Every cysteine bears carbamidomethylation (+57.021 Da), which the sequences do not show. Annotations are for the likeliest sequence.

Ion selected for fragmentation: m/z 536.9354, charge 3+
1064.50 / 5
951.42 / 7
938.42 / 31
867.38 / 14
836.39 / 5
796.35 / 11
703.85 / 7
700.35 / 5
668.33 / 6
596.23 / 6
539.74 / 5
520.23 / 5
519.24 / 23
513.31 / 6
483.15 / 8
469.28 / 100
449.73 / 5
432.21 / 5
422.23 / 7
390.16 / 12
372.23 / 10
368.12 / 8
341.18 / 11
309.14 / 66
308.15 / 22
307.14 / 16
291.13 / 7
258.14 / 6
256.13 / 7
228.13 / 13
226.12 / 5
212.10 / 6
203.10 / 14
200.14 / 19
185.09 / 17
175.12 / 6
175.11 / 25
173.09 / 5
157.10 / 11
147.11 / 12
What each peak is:
mz,ion
147.11,y1
372.23,y3
469.28,y4
836.39,y7
951.42,y8
1064.50,y9
668.33,y12++
703.85,y13++
203.10,b2
432.21,b5
258.14,y2-NH3
185.09,b2-H2O
256.13,b3-H2O
175.11,a2
173.09,internal-TA
226.12,internal-PQ
368.12,internal-DHD
483.15,internal-DHDD
Candidate sequences:
1. TTAASLLDHDDPPQK (99%)
Modified residues: none
Theoretical neutral mass: 1607.7791 Da
Backbone bonds with an ion: 9 of 14
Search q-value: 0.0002
Neutral mass: 1607.784 Da

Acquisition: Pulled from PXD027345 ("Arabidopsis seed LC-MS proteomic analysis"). The sample under study is from Arabidopsis thaliana. Sample details: strain: Columbia-0; material: germinating seeds; genotype: wild type; extract: total protein, chloroform/methanol precipitation, tryptic digest. The protease used was trypsin. Instrument: Q Exactive HF; fragmentation: HCD.